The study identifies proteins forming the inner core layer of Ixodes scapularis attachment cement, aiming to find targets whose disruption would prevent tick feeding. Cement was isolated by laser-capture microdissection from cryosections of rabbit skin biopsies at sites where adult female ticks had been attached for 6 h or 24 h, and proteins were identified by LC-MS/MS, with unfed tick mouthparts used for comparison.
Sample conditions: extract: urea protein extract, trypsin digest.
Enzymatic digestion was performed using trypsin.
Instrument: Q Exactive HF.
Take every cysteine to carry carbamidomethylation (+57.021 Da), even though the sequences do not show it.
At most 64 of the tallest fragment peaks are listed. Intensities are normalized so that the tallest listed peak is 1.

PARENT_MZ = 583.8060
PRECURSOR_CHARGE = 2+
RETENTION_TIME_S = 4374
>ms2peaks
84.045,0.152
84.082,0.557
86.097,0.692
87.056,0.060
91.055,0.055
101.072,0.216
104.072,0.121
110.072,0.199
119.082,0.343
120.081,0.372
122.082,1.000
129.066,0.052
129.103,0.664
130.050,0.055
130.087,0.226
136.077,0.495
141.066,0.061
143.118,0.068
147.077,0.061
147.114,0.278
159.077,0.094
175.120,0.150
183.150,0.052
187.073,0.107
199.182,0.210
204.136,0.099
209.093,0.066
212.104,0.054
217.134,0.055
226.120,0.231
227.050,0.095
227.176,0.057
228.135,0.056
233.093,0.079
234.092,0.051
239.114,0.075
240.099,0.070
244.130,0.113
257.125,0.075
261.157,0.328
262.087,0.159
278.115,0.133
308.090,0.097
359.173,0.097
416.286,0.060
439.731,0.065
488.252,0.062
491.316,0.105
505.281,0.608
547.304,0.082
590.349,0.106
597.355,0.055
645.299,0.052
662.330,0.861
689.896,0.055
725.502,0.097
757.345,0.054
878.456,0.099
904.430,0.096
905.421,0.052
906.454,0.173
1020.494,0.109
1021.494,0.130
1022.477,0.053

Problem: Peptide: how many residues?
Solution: The peptide is 9 residues long.

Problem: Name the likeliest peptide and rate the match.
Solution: YNLRDPFNK, 99%

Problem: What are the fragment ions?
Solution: 84.082 imm(K-NH3); 86.097 imm(L/I); 87.056 imm(N); 120.081 imm(F); 129.103 y1-H2O; 130.087 y1-NH3; 136.077 imm(Y); 147.114 y1; 228.135 NL internal; 244.130 y2-NH3; 261.157 y2; 278.115 b2; 359.173 PFN internal; 488.252 y4-NH3; 505.281 y4; 547.304 b4; 645.299 b5-NH3; 662.330 b5; 878.456 a7; 906.454 b7; 1020.494 b8; 1021.494 b8 isotope

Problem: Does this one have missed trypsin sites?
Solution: Yes; the enzyme missed 1, after R4.

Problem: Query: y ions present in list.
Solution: y1, y2 and y4.